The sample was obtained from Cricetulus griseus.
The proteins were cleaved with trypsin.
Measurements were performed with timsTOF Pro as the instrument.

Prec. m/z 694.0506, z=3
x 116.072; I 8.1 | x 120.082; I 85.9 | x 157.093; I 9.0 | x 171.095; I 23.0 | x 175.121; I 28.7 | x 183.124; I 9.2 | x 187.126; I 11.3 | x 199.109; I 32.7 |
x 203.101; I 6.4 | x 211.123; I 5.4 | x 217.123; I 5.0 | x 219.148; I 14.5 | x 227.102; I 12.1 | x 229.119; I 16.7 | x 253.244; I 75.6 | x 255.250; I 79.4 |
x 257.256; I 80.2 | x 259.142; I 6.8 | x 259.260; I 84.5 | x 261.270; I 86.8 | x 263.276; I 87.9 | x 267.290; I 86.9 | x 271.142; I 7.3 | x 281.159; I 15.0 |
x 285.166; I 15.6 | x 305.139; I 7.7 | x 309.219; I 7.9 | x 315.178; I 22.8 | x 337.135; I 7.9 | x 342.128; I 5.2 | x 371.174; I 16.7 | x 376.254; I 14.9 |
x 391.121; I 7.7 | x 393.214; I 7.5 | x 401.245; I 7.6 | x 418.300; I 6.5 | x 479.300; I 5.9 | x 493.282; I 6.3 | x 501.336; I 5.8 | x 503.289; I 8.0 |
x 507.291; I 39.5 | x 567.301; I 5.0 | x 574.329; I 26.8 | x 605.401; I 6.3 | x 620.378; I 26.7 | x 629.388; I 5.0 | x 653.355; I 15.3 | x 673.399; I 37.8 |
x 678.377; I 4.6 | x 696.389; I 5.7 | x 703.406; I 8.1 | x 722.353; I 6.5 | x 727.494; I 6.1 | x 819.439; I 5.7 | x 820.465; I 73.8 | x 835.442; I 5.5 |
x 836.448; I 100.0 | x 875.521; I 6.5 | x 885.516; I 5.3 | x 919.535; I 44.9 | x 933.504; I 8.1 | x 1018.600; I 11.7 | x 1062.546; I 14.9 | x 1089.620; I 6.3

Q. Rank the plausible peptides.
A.
* [+304.2071]-AMITDPEVVFVANLTR, probability 0.99

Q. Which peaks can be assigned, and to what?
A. imm(F) at 120.082 | y1 at 175.121 | y2-NH3 at 259.142 | internal DPE at 342.128 | b1 at 376.254 | a2 at 479.300 | y4 at 503.289 | b2 at 507.291 | y5 at 574.329 | b3 at 620.378 | y6 at 673.399 | b4-H2O at 703.406 | y7 at 820.465 | b5 at 836.448 | y8 at 919.535 | b6 at 933.504 | y9 at 1018.600 | b7 at 1062.546

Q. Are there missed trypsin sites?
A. Zero missed sites.

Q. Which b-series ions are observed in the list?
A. b1, b2, b3, b5, b6 and b7.